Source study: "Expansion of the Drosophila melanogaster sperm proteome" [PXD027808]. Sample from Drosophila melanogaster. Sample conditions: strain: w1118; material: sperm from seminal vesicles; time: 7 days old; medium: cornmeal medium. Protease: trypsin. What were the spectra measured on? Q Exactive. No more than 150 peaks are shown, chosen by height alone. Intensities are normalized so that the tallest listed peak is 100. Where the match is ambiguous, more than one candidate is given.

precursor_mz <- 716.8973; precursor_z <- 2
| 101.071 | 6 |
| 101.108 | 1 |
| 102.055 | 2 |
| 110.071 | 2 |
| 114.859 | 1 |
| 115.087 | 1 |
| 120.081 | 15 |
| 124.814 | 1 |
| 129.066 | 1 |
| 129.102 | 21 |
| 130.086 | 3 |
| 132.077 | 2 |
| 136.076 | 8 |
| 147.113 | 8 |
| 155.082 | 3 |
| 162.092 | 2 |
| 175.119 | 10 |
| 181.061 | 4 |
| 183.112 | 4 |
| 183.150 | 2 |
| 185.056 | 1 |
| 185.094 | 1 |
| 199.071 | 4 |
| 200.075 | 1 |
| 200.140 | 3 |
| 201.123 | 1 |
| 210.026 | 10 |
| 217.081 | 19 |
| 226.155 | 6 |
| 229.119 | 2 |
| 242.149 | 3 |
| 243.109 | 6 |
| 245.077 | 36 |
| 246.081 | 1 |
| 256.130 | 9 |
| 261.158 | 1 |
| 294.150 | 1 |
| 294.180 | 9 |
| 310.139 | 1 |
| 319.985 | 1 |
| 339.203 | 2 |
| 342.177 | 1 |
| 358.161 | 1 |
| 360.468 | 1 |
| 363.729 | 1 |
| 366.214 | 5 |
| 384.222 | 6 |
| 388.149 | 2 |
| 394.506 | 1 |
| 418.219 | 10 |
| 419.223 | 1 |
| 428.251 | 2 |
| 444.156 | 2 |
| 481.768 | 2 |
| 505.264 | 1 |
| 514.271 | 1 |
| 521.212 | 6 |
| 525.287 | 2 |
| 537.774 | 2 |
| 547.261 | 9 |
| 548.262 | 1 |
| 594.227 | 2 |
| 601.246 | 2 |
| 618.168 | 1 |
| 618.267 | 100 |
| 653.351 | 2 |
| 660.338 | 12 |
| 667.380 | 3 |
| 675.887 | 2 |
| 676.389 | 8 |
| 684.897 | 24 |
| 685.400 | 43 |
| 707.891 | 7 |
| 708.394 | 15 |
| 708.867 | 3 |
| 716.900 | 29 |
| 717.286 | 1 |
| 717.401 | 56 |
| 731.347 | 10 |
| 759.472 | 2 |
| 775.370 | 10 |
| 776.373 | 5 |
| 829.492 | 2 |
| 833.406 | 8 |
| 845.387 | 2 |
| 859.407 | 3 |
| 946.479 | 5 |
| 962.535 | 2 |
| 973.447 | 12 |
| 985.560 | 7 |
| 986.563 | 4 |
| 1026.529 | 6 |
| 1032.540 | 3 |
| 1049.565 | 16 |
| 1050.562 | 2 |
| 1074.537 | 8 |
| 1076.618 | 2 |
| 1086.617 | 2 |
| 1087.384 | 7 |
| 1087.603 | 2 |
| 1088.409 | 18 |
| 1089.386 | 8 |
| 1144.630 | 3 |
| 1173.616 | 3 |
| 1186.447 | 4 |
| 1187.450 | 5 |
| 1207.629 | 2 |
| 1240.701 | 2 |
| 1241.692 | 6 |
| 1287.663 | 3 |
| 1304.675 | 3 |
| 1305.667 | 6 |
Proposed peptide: KPGTPEVGLM[Oxidation]IFK [0.99]
Molecular formula: C66H109N15O18S
Monoisotopic mass: 1431.7796 Da
Mass error: +0.3 ppm
Share of listed intensity explained: 22%
Bonds covered: 7 of 12
From protein: MIP05510p (CG12973, Q9VP43)
Fragment assignments:
101.108 a1
102.055 Imm-E
120.081 Imm-F
129.102 y1-18
130.086 y1-17
147.113 y1
226.155 b2
294.180 y2
366.214 b4-18
384.222 b4
525.287 y9^2
667.380 y5
684.897 prec-64^2
707.891 prec-18^2
708.394 prec-17^2
759.472 y7-64
1026.529 b10
1032.540 y9-17
1049.565 y9
1050.562 y9 iso1
1086.617 y10-64
1207.629 y11
1287.663 y12-17
1304.675 y12
Another precursor seems to contribute: AKEVEEFLQVNQIPGC[Carbamidomethyl]ER (3+, m/z 716.02): y1 175.119, b2 200.140, b4 428.251, y4 521.212, y5 618.267, y6 731.347, b7 833.406, y7 859.407, b8 946.479, y8 973.447, b9 1074.537, b10 1173.616